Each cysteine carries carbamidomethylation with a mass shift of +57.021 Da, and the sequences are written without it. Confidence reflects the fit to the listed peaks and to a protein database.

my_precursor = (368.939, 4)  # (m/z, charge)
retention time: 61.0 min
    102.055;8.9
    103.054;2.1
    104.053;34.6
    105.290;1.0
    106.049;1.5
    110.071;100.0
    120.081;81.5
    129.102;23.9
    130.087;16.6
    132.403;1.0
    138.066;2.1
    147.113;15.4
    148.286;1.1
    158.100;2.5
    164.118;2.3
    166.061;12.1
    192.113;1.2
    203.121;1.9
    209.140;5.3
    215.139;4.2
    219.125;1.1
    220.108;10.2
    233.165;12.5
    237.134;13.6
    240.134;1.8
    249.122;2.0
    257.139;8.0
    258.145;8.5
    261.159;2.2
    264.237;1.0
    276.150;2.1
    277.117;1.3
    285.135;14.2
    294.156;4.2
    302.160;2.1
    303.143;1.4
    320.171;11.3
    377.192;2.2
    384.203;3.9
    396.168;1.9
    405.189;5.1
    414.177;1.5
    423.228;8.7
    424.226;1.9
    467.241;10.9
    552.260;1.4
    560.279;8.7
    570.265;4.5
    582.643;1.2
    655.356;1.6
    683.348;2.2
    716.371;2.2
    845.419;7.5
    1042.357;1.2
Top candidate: MVHFLEGVHFEK [99%]
Theoretical neutral mass: 1471.7282 Da
Cleavages seen: 7 of 11
Neutral mass: 1471.727 Da
Order not shown by the fragments: M1-F4, G7-V8
Explained peaks:
147.11: y1
276.15: y2
423.23: y3
560.28: y4
716.37: y6
845.42: y7
320.17: y8 3+
129.10: y1-H2O
130.09: y1-NH3
258.15: y2-H2O
249.12: b4-H2O 2+
203.12: a2
209.14: internal VH-CO
233.17: internal FL-CO
237.13: internal VH
257.14: internal HF-CO
261.16: internal FL
277.12: internal FE
285.14: internal HF
294.16: internal GVH
384.20: internal VHF
396.17: internal HFE-H2O
414.18: internal HFE
102.06: E immonium
104.05: M immonium
110.07: H immonium
120.08: F immonium

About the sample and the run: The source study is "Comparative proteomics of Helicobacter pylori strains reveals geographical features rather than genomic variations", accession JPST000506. enzyme=trypsin.